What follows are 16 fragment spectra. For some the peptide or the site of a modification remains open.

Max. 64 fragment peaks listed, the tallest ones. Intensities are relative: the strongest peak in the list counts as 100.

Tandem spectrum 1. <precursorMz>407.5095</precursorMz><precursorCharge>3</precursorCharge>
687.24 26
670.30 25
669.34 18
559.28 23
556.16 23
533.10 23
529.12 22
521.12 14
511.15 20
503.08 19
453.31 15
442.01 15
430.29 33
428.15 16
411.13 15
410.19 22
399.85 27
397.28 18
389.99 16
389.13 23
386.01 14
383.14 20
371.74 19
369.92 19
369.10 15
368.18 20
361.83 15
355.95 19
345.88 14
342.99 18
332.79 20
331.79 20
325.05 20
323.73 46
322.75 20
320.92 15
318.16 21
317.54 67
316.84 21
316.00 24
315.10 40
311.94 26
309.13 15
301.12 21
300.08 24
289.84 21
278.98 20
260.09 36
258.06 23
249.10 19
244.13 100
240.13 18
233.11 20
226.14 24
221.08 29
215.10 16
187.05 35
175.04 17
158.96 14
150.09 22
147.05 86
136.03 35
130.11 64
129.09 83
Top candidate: no confident match

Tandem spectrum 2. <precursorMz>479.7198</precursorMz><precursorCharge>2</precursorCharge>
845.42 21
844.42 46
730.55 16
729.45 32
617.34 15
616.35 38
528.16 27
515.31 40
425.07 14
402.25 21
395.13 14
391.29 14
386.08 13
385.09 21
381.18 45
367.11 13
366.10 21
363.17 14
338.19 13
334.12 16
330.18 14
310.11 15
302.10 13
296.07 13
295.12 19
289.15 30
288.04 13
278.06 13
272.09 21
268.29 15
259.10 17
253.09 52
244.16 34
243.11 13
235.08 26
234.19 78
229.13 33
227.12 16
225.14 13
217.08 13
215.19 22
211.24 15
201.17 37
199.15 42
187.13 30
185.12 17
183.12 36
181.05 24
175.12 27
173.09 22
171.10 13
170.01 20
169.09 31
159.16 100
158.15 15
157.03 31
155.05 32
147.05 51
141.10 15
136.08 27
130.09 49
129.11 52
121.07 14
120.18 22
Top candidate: none found

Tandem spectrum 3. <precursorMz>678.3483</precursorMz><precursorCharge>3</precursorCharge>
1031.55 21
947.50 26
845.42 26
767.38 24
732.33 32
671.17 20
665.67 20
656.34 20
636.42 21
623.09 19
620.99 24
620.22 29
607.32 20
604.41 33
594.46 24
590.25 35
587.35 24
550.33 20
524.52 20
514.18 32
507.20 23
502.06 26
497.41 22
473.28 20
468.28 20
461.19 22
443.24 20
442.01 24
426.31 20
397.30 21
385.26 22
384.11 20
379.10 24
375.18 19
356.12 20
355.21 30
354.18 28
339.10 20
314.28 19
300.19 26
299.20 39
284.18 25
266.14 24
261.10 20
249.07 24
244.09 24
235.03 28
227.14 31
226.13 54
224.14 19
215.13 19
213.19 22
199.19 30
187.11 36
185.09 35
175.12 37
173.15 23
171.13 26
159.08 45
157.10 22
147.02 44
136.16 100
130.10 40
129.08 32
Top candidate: no peptide assigned

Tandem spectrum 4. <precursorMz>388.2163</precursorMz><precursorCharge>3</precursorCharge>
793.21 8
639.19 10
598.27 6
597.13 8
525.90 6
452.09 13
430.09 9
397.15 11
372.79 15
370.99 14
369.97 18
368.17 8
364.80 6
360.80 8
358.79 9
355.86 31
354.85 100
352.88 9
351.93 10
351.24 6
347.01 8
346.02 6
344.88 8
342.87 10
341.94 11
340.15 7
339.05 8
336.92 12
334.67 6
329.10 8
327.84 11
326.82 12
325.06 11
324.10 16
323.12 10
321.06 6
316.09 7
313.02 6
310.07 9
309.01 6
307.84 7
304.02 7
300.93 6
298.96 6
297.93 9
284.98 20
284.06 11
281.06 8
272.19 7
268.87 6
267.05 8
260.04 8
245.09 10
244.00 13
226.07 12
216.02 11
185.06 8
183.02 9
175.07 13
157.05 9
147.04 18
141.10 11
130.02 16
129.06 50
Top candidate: [Acetyl]-AAKPKAT[Phospho]KPK selected as M+1, probability 0.99
Intensity explained: 31% | Bond coverage: 4 of 9 | Order not shown by the fragments: A1-A2, P4-K8
Ion assignments: [(129.06, "y1-H2O"), (147.04, "y1"), (157.05, "a2 or b3++"), (185.06, "b2"), (226.07, "y2-H2O"), (244.00, "y2"), (284.06, "y7+++"), (326.82, "y8+++"), (347.01, "b7-H3PO4++"), (354.85, "parent-H3PO4+++")]

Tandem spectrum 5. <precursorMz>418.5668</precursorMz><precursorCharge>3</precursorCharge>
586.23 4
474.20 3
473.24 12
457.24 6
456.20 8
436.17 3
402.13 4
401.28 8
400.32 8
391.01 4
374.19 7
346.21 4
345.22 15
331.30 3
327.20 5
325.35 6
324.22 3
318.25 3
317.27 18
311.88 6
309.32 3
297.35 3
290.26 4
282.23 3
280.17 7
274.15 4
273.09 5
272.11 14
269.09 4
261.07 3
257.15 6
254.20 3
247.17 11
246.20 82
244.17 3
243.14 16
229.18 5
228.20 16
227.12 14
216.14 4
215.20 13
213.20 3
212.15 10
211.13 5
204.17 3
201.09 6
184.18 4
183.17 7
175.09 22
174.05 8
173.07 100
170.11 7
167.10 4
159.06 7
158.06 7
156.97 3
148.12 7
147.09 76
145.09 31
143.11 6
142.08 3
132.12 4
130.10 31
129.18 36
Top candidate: LEVDPNIQAVR, probability 0.90
Intensity explained: 26% | Bond coverage: 4 of 10 | Order not shown by the fragments: L1-E2, V3-I7, A9-V10
Ion assignments: [(173.07, "y3++"), (175.09, "y1"), (215.20, "a2"), (243.14, "b2"), (345.22, "y3"), (456.20, "y4-NH3"), (473.24, "y4"), (474.20, "y4 iso1")]

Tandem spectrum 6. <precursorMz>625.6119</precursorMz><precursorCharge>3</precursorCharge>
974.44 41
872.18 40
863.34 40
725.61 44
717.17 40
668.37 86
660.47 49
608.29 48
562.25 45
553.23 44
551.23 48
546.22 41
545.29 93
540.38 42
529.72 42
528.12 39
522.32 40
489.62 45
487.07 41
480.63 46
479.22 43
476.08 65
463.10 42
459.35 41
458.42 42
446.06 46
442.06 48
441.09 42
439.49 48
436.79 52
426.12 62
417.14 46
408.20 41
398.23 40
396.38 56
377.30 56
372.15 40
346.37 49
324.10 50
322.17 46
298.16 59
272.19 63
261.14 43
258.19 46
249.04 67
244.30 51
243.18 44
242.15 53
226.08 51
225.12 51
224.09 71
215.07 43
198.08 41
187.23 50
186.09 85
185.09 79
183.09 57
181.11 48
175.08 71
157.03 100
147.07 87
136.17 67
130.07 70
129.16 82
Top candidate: unassigned

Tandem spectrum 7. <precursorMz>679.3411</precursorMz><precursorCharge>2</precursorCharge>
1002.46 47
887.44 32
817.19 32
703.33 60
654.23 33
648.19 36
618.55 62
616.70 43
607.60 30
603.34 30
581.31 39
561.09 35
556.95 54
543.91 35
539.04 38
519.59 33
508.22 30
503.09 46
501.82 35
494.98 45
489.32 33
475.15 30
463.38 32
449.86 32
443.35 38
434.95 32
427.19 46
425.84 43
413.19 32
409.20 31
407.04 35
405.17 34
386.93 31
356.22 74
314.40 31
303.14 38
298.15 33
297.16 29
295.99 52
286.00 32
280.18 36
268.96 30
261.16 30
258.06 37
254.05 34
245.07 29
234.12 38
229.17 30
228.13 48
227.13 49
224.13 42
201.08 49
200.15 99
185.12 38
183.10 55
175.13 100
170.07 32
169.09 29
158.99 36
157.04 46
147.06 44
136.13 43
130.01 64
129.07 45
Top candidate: not identified

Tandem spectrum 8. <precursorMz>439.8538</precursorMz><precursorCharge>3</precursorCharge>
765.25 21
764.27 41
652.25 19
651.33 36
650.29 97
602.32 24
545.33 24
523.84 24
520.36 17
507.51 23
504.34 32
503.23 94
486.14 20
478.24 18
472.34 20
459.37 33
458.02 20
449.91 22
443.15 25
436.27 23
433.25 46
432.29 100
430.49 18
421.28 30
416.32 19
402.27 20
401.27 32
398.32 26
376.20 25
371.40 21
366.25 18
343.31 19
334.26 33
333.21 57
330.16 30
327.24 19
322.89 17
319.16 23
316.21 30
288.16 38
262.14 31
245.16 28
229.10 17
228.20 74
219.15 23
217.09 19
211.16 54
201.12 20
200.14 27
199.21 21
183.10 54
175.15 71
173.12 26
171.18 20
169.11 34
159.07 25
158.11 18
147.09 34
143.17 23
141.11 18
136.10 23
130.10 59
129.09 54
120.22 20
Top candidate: no reliable match

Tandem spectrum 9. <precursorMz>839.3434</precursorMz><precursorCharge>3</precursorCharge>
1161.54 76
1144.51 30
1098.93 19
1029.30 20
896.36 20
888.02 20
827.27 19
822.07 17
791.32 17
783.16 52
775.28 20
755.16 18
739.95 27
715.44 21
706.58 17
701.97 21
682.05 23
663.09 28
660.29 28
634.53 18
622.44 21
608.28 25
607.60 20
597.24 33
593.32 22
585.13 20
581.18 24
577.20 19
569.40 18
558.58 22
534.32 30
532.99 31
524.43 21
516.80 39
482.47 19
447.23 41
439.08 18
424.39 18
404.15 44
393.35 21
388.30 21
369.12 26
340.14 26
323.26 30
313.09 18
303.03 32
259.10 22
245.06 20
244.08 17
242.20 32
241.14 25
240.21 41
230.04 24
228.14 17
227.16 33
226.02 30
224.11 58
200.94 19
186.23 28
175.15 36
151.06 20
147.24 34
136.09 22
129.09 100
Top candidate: not identified

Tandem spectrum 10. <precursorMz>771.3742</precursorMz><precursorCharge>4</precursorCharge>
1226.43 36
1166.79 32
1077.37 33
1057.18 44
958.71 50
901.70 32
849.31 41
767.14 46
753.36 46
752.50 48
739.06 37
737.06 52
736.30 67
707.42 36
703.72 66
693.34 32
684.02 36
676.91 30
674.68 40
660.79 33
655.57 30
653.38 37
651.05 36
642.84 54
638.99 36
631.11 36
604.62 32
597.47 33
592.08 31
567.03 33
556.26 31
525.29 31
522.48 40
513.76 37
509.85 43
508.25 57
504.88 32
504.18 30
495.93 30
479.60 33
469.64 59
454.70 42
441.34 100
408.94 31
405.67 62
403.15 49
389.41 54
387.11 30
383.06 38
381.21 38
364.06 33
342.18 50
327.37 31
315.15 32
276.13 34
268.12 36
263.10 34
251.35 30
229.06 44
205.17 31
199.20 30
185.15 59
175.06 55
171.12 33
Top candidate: none found

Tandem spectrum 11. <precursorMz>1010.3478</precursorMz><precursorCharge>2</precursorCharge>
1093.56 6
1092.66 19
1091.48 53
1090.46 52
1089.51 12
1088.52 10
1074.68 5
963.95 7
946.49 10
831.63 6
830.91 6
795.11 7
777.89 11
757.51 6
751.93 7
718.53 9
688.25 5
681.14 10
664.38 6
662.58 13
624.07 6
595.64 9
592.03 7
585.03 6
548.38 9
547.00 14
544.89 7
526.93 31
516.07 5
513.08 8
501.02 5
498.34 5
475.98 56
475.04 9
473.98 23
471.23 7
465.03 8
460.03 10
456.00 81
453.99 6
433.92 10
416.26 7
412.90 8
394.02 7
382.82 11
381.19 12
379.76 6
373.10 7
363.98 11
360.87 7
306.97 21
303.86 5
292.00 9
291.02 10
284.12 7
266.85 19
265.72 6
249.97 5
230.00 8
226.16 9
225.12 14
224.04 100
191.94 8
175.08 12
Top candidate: not identified

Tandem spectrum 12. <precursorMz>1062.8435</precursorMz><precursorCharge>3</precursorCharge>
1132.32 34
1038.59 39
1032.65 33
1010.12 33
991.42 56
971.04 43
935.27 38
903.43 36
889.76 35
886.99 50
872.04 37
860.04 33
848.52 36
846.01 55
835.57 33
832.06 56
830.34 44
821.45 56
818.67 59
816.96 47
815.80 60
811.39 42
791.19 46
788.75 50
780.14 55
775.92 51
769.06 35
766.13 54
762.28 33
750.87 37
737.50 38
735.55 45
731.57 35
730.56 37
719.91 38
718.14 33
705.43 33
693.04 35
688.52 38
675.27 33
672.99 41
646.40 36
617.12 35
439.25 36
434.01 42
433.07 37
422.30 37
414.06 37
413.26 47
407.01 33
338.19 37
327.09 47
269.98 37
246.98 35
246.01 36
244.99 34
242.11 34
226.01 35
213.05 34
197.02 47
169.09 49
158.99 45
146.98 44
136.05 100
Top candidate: no peptide assigned

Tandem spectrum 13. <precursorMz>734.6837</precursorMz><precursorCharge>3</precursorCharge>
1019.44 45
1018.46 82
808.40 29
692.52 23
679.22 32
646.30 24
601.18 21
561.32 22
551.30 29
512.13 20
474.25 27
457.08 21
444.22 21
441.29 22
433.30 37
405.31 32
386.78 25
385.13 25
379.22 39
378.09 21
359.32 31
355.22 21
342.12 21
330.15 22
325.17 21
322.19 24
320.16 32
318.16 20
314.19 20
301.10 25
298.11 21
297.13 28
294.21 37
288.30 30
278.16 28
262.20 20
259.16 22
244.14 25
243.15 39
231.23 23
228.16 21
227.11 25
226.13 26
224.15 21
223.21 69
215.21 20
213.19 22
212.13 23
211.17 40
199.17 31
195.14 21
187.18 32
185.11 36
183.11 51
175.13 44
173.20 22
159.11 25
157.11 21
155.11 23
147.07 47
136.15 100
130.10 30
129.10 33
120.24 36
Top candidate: TKSSPTSSSSAVSAPST[Phospho]PADKK selected as M+1, probability 0.30; else TKSSPTSSSSAVSAPS[Phospho]TPADKK selected as M+1, probability 0.15
The peaks do not settle the modification site.
Ion assignments (top candidate): [(129.10, "y1-H2O"), (147.07, "y1"), (159.11, "b3++"), (231.23, "y4++"), (444.22, "y4-NH3"), (808.40, "y7-H2O")]

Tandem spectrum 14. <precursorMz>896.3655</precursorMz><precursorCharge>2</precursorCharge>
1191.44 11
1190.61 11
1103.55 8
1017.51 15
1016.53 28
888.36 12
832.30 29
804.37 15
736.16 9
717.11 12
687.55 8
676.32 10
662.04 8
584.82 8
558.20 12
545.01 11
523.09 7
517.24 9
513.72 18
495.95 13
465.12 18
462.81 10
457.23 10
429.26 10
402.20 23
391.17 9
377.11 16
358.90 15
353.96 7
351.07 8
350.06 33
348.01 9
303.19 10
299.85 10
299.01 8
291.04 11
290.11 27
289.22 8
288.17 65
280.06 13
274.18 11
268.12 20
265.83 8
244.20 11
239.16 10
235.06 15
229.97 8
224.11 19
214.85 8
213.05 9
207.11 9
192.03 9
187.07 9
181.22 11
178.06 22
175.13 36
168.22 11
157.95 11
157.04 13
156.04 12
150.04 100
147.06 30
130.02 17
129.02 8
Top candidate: not identified

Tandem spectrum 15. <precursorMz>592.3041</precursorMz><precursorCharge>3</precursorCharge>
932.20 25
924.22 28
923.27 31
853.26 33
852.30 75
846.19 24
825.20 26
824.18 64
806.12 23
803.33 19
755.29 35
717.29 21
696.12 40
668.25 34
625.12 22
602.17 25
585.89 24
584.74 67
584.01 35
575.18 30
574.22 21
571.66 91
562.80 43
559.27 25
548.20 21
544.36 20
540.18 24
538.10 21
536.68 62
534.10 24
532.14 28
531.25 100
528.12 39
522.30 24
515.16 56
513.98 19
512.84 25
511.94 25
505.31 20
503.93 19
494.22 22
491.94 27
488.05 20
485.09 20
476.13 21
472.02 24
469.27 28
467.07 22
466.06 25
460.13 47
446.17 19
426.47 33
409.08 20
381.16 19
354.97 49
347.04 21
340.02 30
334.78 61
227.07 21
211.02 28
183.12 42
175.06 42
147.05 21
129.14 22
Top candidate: GSEPS[Phospho]LPSPASKPISLK, probability 0.35; else GSEPSLPS[Phospho]PASKPISLK, probability 0.20; else GSEPSLPSPAS[Phospho]KPISLK, probability 0.15; else GS[Phospho]EPSLPSPASKPISLK, probability 0.10
The peaks do not settle the modification site.
Source protein: [F-actin]-monooxygenase MICAL3 (Mical3, Q8CJ19) | Taxon: Mus musculus
Ion assignments (top candidate): [(129.14, "y1-H2O"), (147.05, "y1"), (347.04, "y3"), (460.13, "y4"), (536.68, "b11-H2O++"), (538.10, "b5"), (562.80, "y11++"), (806.12, "b16-H2O++"), (932.20, "b9")]

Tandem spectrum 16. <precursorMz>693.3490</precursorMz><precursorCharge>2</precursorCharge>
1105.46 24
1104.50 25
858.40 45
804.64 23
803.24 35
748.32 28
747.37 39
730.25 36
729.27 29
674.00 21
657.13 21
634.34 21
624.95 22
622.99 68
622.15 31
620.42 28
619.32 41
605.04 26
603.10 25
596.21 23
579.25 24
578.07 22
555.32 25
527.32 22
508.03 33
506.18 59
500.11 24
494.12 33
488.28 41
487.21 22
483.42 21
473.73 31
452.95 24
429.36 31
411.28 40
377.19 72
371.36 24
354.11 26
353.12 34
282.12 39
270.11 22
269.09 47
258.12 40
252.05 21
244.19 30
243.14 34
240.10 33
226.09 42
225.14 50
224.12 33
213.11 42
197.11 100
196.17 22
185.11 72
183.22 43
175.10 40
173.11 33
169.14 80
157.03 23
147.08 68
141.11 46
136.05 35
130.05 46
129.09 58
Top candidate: no peptide assigned

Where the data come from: Sample source (organism): Mus musculus. Tandem mass spectra were obtained on Orbitrap Fusion Lumos. MS2 resolution: low (0.5 m/z tolerance).